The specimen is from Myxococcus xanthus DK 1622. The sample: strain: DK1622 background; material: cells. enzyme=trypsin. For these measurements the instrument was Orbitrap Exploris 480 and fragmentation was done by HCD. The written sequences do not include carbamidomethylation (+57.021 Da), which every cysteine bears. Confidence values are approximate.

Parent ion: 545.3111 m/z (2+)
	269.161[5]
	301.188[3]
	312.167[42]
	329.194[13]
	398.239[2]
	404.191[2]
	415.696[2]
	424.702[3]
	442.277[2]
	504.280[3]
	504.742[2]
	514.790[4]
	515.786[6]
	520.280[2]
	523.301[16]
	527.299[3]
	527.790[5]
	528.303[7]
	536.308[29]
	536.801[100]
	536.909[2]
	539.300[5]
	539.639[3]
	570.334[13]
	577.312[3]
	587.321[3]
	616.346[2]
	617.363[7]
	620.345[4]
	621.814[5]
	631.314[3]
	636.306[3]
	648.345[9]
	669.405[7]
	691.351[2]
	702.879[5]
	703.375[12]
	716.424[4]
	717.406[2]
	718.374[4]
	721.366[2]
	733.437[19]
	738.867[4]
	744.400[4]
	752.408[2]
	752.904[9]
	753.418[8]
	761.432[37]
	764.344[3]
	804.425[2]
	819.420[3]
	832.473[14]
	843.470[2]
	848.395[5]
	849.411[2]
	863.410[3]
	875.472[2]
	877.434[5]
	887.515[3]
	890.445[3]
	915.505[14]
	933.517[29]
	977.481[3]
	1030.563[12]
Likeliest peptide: RTYVGALPGR (confident, 99%)
Elemental formula: C48H80N16O13 | Precursor neutral mass: 1088.608 Da | Order not fixed by the main ion series: P8-G9
Peak annotations: {"329.194": "y3 +PGR", "442.277": "y4 +L", "570.334": "y6 +GA", "669.405": "y7 +V", "832.473": "y8 +Y", "933.517": "y9 +T", "577.312": "b5", "648.345": "b6 +A", "761.432": "b7 +L", "915.505": "b9 +PG", "312.167": "y3-NH3", "404.191": "b3-NH3", "744.400": "b7-NH3", "733.437": "a7", "887.515": "a9", "536.308": "precursor-H2O++", "536.801": "precursor-NH3++"}